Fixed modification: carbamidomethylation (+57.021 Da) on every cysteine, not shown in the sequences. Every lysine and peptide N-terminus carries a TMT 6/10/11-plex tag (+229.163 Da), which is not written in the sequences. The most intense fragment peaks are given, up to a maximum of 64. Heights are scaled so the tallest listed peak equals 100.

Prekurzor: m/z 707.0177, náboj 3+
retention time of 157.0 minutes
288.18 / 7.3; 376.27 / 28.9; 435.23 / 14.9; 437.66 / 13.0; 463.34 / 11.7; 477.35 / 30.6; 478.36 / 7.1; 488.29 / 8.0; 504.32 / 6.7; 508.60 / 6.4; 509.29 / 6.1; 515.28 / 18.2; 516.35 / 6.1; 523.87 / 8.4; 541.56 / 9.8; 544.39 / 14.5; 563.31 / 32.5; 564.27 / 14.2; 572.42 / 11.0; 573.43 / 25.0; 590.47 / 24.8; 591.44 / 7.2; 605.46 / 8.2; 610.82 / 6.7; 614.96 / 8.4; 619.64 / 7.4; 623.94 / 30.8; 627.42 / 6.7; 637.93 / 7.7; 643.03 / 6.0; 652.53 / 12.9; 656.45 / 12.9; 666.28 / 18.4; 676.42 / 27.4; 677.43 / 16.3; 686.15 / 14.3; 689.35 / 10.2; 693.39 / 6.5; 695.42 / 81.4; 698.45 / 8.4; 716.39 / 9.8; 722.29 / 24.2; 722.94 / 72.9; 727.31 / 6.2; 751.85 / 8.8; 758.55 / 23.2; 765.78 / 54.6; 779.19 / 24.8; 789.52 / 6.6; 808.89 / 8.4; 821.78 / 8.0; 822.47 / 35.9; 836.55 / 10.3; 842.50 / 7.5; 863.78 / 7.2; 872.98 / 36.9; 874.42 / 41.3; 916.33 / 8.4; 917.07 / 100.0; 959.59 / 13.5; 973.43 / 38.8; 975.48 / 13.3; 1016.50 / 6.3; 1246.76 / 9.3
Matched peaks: 288.18 -> y2, 435.23 -> y3, 515.28 -> b3, 516.35 -> b3 13C, 544.39 -> b8^2, 563.31 -> y4, 564.27 -> y4 13C, 666.28 -> b10^2, 676.42 -> y5, 722.29 -> b11^2, 727.31 -> b5, 779.19 -> b12^2, 789.52 -> y6, 916.33 -> b14^2, 917.07 -> y15^2, 973.43 -> b15^2, 1016.50 -> b7
Candidates, best first:
#1 GDLPDCEADQLLQM(ox)IR (90%)
Elemental formula: C85[13C]4H148N23[15N]O31S2
Precursor error: +1.2 ppm
Intensity explained: 31%
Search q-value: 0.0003
Organism: Homo sapiens
Measured neutral mass: 2118.031 Da

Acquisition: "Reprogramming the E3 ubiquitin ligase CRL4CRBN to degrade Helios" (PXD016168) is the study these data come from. The specimen is from Homo sapiens. Conditions of this sample: run type: fraction series; strain: Jurkat; material: cells; health: T-cell acute lymphoblastic leukemia cell line; time: 4 hours; tmt channels: vehicle (DMSO) x3, ALV1 1 µM, ALV2 1 µM; fraction: 9. The protease used was trypsin. Mass spectrometer: Orbitrap Fusion Lumos. Fragmentation method: CID. Expect fragment mass errors of up to 0.5 m/z.